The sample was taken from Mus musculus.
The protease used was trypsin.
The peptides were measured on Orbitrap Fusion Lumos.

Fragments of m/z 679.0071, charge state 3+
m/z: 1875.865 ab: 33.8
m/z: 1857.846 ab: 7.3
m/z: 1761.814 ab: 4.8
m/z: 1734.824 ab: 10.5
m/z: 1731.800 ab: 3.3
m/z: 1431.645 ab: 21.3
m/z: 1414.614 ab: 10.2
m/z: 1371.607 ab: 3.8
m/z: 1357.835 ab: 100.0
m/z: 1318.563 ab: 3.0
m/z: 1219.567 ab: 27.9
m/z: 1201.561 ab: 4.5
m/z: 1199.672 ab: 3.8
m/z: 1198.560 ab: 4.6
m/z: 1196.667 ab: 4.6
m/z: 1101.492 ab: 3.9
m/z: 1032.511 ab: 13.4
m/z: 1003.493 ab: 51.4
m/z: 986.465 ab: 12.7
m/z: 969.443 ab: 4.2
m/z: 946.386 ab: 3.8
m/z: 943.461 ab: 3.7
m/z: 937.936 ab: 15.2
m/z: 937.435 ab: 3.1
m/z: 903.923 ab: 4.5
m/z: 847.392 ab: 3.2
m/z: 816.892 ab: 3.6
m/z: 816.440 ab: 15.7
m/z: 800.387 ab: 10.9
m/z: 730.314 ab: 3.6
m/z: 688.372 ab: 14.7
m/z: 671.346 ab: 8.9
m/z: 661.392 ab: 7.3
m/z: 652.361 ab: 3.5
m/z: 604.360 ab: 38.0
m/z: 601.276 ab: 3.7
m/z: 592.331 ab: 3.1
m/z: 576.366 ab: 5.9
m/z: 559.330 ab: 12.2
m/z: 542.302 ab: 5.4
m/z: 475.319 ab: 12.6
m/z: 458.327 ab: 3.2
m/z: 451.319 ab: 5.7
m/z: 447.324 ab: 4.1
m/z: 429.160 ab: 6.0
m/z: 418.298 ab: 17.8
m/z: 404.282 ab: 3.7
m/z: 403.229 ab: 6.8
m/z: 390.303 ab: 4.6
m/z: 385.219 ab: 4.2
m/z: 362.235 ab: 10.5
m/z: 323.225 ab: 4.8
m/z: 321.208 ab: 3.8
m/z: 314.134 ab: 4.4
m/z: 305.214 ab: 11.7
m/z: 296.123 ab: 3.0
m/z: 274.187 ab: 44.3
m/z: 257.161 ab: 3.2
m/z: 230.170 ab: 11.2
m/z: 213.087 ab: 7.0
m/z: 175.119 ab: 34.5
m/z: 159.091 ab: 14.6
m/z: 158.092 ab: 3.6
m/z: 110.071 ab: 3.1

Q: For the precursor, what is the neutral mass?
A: The value is 2033.999 Da, the product of (m/z − 1.00728) and 3.

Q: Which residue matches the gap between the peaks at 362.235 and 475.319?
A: For a gap of 113.084, the match is leucine or isoleucine (L/I), with residue mass 113.084.

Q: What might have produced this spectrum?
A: [+304.2071]-GLEPDTDWEEREVR - almost certain, 99%

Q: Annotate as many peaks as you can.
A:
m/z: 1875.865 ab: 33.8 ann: unknown
m/z: 1857.846 ab: 7.3 ann: unknown
m/z: 1761.814 ab: 4.8 ann: b12
m/z: 1734.824 ab: 10.5 ann: unknown
m/z: 1731.800 ab: 3.3 ann: unknown
m/z: 1431.645 ab: 21.3 ann: y11
m/z: 1414.614 ab: 10.2 ann: y11-NH3
m/z: 1371.607 ab: 3.8 ann: unknown
m/z: 1357.835 ab: 100.0 ann: unknown
m/z: 1318.563 ab: 3.0 ann: unknown
m/z: 1219.567 ab: 27.9 ann: y9
m/z: 1201.561 ab: 4.5 ann: y9-H2O
m/z: 1199.672 ab: 3.8 ann: unknown
m/z: 1198.560 ab: 4.6 ann: unknown
m/z: 1196.667 ab: 4.6 ann: unknown
m/z: 1101.492 ab: 3.9 ann: y8-NH3
m/z: 1032.511 ab: 13.4 ann: b7
m/z: 1003.493 ab: 51.4 ann: y7
m/z: 986.465 ab: 12.7 ann: y7-NH3
m/z: 969.443 ab: 4.2 ann: unknown
m/z: 946.386 ab: 3.8 ann: unknown
m/z: 943.461 ab: 3.7 ann: unknown
m/z: 937.936 ab: 15.2 ann: unknown
m/z: 937.435 ab: 3.1 ann: unknown
m/z: 903.923 ab: 4.5 ann: unknown
m/z: 847.392 ab: 3.2 ann: unknown
m/z: 816.892 ab: 3.6 ann: b11(2+)
m/z: 816.440 ab: 15.7 ann: b5
m/z: 800.387 ab: 10.9 ann: y6-NH3
m/z: 730.314 ab: 3.6 ann: unknown
m/z: 688.372 ab: 14.7 ann: y5
m/z: 671.346 ab: 8.9 ann: y5-NH3
m/z: 661.392 ab: 7.3 ann: unknown
m/z: 652.361 ab: 3.5 ann: unknown
m/z: 604.360 ab: 38.0 ann: b3
m/z: 601.276 ab: 3.7 ann: y9-H2O(2+)
m/z: 592.331 ab: 3.1 ann: unknown
m/z: 576.366 ab: 5.9 ann: a3
m/z: 559.330 ab: 12.2 ann: y4
m/z: 542.302 ab: 5.4 ann: y4-NH3
m/z: 475.319 ab: 12.6 ann: b2
m/z: 458.327 ab: 3.2 ann: unknown
m/z: 451.319 ab: 5.7 ann: unknown
m/z: 447.324 ab: 4.1 ann: a2
m/z: 429.160 ab: 6.0 ann: int PDTD
m/z: 418.298 ab: 17.8 ann: unknown
m/z: 404.282 ab: 3.7 ann: unknown
m/z: 403.229 ab: 6.8 ann: y3
m/z: 390.303 ab: 4.6 ann: unknown
m/z: 385.219 ab: 4.2 ann: y3-H2O
m/z: 362.235 ab: 10.5 ann: b1
m/z: 323.225 ab: 4.8 ann: unknown
m/z: 321.208 ab: 3.8 ann: unknown
m/z: 314.134 ab: 4.4 ann: int PDT
m/z: 305.214 ab: 11.7 ann: tag ion
m/z: 296.123 ab: 3.0 ann: int PDT-H2O
m/z: 274.187 ab: 44.3 ann: y2
m/z: 257.161 ab: 3.2 ann: y2-NH3
m/z: 230.170 ab: 11.2 ann: unknown
m/z: 213.087 ab: 7.0 ann: int PD
m/z: 175.119 ab: 34.5 ann: y1
m/z: 159.091 ab: 14.6 ann: imm(W)
m/z: 158.092 ab: 3.6 ann: y1-NH3
m/z: 110.071 ab: 3.1 ann: unknown